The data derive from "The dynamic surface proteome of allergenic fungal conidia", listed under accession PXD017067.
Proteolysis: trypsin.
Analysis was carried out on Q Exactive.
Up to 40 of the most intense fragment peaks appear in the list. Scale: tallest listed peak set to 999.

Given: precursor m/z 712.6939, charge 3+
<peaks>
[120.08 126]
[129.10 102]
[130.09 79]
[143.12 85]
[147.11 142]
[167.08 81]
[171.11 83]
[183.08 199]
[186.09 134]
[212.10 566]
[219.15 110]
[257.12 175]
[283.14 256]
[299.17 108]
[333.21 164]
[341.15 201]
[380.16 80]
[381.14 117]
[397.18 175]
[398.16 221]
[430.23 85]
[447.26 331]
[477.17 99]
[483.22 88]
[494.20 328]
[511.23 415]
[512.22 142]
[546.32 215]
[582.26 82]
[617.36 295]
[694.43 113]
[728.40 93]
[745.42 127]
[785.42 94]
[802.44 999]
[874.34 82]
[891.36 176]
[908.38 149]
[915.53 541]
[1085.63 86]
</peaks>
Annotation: y1+ +K (147.11); y3+ +SV (333.21); y4+ +N (447.26); y5+ +V (546.32); y6+ +A (617.36); y7+ +Q (745.42); y8+ +G (802.44); y9+ +I (915.53); y11+ +GI (1085.63); b5+ (483.22); y1-H2O+ (129.10); y1-NH3+ (130.09); y4-NH3+ (430.23); y7-NH3+ (728.40); y8-NH3+ (785.42); b2-H2O+ (183.08); int(GI-CO) (143.12); int(GI) (171.11); int(NA) (186.09); int(PN) (212.10); int(GQA) (257.12); int(APN) (283.14); int(IGQ) (299.17); int(PNE) (341.15); int(PNAN) (397.18); int(PNEG) (398.16); int(PNANN) (511.23)
Matches:
1. (ac)-SAPNANNPNEGIIGQAVNSVK	99%
Mods: acetylation on the N-terminus
Share of listed intensity explained: 78%
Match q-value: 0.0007
Source protein: Uncharacterized protein (AA0117_g5113, A0A4Q4NIN8)
Residues: 2-22
Neutral mass: 2135.060 Da
Residues the ladder does not order: S1-A5, N6-E10, G11-I12, S19-V20